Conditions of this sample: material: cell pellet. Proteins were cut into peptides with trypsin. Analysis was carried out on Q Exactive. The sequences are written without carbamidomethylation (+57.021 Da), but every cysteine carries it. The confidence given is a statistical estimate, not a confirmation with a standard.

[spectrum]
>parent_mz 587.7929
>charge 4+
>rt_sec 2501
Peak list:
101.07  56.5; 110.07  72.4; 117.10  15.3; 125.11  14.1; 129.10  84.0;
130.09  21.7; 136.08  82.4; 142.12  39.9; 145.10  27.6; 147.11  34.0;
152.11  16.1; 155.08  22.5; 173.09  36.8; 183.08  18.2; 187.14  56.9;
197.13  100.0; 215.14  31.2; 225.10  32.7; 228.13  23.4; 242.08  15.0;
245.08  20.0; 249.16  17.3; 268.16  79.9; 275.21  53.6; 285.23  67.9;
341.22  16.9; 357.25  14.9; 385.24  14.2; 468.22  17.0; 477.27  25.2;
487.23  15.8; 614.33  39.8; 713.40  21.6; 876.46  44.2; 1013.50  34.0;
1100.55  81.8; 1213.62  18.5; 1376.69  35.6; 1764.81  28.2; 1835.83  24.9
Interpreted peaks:
m/z 101.07: immonium Q
m/z 110.07: immonium H
m/z 129.10: y1-H2O+
m/z 130.09: y1-NH3+
m/z 136.08: immonium Y
m/z 145.10: int(TA-CO)
m/z 147.11: y1+
m/z 155.08: int(TA-H2O)
m/z 173.09: int(TA)
m/z 187.14: a2+
m/z 197.13: b2-H2O+
m/z 215.14: b2+
m/z 225.10: int(SH)
m/z 228.13: int(VQ)
m/z 245.08: int(DE)
m/z 268.16: b3-H2O+
m/z 275.21: y2+
m/z 357.25: a4+
m/z 385.24: b4+
m/z 468.22: int(HSDK)
m/z 477.27: y4+
m/z 487.23: int(SHYV)
m/z 614.33: y5+
m/z 713.40: y6+
m/z 876.46: y7+
m/z 1013.50: y8+
m/z 1100.55: y9+
m/z 1213.62: y10+
m/z 1376.69: y11+
m/z 1764.81: y15+
m/z 1835.83: y16+
ID: LTAVQAGSDEYISHYVHSDKK 0.99
Modified residues: none
Elemental formula: C103H158N28O35
Monoisotopic mass: 2347.1444 Da
Precursor error: -0.8 ppm
Bonds covered: 14 of 20
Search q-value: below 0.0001
Protein match: Elongation factor Ts (tsf, A0AA87TEG1)
Neutral mass: 2347.142 Da